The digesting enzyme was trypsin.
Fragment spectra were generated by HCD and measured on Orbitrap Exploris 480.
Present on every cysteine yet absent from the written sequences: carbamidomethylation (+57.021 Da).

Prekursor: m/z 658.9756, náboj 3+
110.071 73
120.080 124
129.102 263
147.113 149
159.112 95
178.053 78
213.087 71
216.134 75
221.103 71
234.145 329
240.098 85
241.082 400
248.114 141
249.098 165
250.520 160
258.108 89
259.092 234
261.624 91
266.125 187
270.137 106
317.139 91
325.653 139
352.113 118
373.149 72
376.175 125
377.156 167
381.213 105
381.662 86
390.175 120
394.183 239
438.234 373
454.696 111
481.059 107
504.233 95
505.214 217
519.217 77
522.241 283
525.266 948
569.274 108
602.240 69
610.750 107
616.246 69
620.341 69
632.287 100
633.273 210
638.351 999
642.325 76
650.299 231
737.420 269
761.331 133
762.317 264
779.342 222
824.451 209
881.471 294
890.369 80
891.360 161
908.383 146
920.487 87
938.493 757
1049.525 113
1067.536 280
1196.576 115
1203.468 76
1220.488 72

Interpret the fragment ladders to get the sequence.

Precursor neutral mass is 1973.905 Da (m/z 658.9756, charge state 3+).

Start at 19.018 (water plus a proton) and follow the y series from the C-terminus:
y1 147.113: +128.095 = K
y2 234.145: +87.032 = S
y3 381.213: +147.068 = F
y4 438.234: +57.021 = G
y5 525.266: +87.032 = S
y6 638.351: +113.085 = L/I
y7 737.420: +99.069 = V
y8 824.451: +87.031 = S
y9 881.471: +57.020 = G
y10 938.493: +57.022 = G
y11 1067.536: +129.043 = E
y12 1196.576: +129.040 = E
Step from the last y ion to MH+: 778.34 = residues not identified by this step

b ions, from the N-terminus, starting at a proton (1.007):
b2 266.125: +265.118 = a gap (could be H + Q, in either order)
b3 394.183: +128.058 = Q
b4 522.241: +128.058 = Q
b5 650.299: +128.058 = Q
b6 779.342: +129.043 = E
b7 908.383: +129.041 = E

Reading, N- to C-terminus: [265.118 Da]QQQEEEGGSVLSGFSK (unresolved stretches are given as masses). Any L could be I.

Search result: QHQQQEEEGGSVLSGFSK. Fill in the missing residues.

Gap 265.118 -> QH (265.117)
The whole peptide comes to 1973.908 Da, against 1973.905 measured.

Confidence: high
Peaks accounted for:
110.07	immonium H
120.08	immonium F
129.10	y1-H2O
147.11	y1
216.13	y2-H2O
234.15	y2
240.10	internal QE-H2O
241.08	internal EE-H2O
248.11	b2-H2O
249.10	b2-NH3
258.11	internal QE
259.09	internal EE
261.62	b4 2+
266.13	b2
317.14	b5-NH3 2+
325.65	b5 2+
376.18	b3-H2O
377.16	b3-NH3
381.21	y3
381.66	b6-NH3 2+
390.18	b6 2+
394.18	b3
438.23	y4
454.70	b7 2+
504.23	b4-H2O
505.21	b4-NH3
519.22	b8 2+
522.24	b4
525.27	y5
610.75	b11-H2O 2+
620.34	y6-H2O
632.29	b5-H2O
633.27	b5-NH3
638.35	y6
650.30	b5
737.42	y7
761.33	b6-H2O
762.32	b6-NH3
779.34	b6
824.45	y8
881.47	y9
890.37	b7-H2O
891.36	b7-NH3
908.38	b7
920.49	y10-H2O
938.49	y10
1049.53	y11-H2O
1067.54	y11
1196.58	y12
1220.49	b11-H2O